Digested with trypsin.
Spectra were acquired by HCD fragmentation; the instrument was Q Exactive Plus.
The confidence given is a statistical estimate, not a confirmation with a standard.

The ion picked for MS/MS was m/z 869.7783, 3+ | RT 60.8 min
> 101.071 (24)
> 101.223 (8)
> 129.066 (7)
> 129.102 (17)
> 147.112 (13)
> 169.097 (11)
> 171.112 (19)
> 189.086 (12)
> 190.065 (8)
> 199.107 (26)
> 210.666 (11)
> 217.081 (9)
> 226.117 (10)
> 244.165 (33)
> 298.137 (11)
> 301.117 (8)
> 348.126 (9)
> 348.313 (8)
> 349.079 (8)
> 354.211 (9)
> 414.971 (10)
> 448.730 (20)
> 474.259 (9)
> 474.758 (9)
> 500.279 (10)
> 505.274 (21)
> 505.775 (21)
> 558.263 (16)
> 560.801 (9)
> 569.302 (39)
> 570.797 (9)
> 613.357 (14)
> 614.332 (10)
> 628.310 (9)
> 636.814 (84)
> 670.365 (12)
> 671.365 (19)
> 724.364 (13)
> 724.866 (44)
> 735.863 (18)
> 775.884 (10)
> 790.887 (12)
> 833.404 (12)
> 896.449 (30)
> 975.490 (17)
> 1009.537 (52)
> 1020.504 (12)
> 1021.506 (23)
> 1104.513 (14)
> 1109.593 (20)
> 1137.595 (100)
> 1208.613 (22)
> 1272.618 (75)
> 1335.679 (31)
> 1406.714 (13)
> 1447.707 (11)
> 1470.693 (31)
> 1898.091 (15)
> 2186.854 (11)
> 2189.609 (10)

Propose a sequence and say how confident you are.
SEQGRPQLLQPTPAESM[Oxidation]QLQQPK
Confidence in the match: 99%

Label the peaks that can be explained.
101.071 imm. Q
129.102 y1-H2O
147.112 y1
169.097 int. PA
171.112 int. PT-CO
189.086 a2
199.107 int. PT
217.081 b2
226.117 int. PQ
244.165 y2
298.137 int. PAE
354.211 y3-H2O
448.730 b8++
500.279 y4
505.274 b9++
505.775 b9++ 13C
558.263 b5
569.302 b10++
613.357 y5
636.814 y11++
735.863 y13++
790.887 y14-H2O++
896.449 b8
975.490 y8
1009.537 b9
1109.593 a10
1137.595 b10
1208.613 y11-CH4SO
1272.618 y11
1335.679 b12
1406.714 y13-CH4SO